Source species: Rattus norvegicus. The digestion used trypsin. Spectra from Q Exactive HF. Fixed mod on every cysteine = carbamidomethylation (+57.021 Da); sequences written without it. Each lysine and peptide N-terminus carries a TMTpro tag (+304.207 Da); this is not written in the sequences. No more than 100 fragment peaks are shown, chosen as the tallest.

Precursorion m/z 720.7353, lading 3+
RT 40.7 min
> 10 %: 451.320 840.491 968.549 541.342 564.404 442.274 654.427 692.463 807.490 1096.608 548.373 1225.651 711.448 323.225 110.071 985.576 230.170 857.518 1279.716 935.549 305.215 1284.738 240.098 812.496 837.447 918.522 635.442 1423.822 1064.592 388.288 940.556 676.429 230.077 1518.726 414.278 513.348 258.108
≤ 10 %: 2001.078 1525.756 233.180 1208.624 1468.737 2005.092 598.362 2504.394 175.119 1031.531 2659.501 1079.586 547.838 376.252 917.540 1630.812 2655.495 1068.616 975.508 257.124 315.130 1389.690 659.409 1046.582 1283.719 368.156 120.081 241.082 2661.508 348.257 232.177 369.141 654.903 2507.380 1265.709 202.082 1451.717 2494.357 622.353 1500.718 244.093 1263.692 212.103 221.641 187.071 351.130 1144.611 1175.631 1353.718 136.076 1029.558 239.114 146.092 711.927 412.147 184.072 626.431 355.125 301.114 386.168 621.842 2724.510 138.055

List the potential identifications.
HVLGEQQEQDGALK - almost certain

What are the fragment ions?
| m/z | ion |
|---|---|
| 451.320 | y(1)+ +K |
| 564.404 | y(2)+ +L |
| 635.442 | y(3)+ +A |
| 692.463 | y(4)+ +G |
| 807.490 | y(5)+ +D |
| 935.549 | y(6)+ +Q |
| 1064.592 | y(7)+ +E |
| 442.274 | b(1)+ +H |
| 221.641 | b(1)++ |
| 541.342 | b(2)+ +V |
| 654.427 | b(3)+ +L |
| 711.448 | b(4)+ +G |
| 840.491 | b(5)+ +E |
| 968.549 | b(6)+ +Q |
| 1096.608 | b(7)+ +Q |
| 1225.651 | b(8)+ +E |
| 1353.718 | b(9)+ +Q |
| 1468.737 | b(10)+ +D |
| 1525.756 | b(11)+ +G |
| 917.540 | y(6)-H2O+ |
| 918.522 | y(6)-NH3+ |
| 1046.582 | y(7)-H2O+ |
| 1175.631 | y(8)-NH3+ |
| 1079.586 | b(7)-NH3+ |
| 1208.624 | b(8)-NH3+ |
| 1451.717 | b(10)-NH3+ |
| 414.278 | a(1)+ |
| 513.348 | a(2)+ |
| 626.431 | a(3)+ |
| 812.496 | a(5)+ |
| 940.556 | a(6)+ |
| 1068.616 | a(7)+ |
| 187.071 | int. GE |
| 240.098 | int. EQ-H2O |
| 244.093 | int. QD |
| 257.124 | int. QQ |
| 258.108 | int. EQ |
| 301.114 | int. QDG |
| 315.130 | int. GEQ |
| 368.156 | int. EQQ-H2O |
| 386.168 | int. EQQ |
| 110.071 | immonium H |
| 305.215 | cleaved tag |

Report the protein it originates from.
Alpha hemoglobin stabilizing protein (Ahsp, F7F635), residues 211 to 224.

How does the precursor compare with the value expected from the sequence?
+0.4 ppm, based on a calculated m/z of 720.7350.

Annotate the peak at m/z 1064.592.
The ion y(7)+ gives the peak at m/z 1064.592; it corresponds to the last 7 residues (EQDGALK), charge 1+.